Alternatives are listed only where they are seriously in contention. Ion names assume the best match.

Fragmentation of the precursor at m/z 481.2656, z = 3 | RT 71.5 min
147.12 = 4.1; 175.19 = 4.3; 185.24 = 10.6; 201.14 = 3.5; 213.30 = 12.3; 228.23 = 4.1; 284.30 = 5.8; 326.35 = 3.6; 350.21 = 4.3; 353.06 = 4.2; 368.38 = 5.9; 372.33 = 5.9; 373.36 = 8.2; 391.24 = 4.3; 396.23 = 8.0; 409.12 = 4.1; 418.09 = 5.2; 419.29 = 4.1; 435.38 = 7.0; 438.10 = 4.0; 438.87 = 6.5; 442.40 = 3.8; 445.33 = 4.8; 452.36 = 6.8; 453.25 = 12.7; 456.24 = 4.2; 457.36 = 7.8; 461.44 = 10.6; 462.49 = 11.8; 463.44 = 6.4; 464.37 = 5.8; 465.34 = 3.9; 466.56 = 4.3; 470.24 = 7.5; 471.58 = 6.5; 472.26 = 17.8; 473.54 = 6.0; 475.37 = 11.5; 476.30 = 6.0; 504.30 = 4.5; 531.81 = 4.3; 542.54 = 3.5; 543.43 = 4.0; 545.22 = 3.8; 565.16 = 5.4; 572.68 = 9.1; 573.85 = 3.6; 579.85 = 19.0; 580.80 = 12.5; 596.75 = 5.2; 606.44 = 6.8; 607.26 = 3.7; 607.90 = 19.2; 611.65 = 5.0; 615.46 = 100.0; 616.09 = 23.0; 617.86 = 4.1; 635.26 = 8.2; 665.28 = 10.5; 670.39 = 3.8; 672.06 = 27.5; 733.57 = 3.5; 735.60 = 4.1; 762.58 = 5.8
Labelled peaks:
ion	m/z
y10++	615.46
y11++	672.06
y9++	579.85
b2	213.30
parent-H2O+++	475.37
a2	185.24
y1	147.12
Candidates, best first:
* VLAPWITETHFK	0.98
Mass error: -1.1 ppm
Share of listed intensity explained: 33%
From protein: Receptor-type tyrosine-protein phosphatase beta (PTPRB, P23467)
Protein positions: 335-346

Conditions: The sample was taken from Homo sapiens. Digestion: trypsin. Measured on LTQ Orbitrap Elite (CID). Fragment m/z values are accurate only to about 0.5.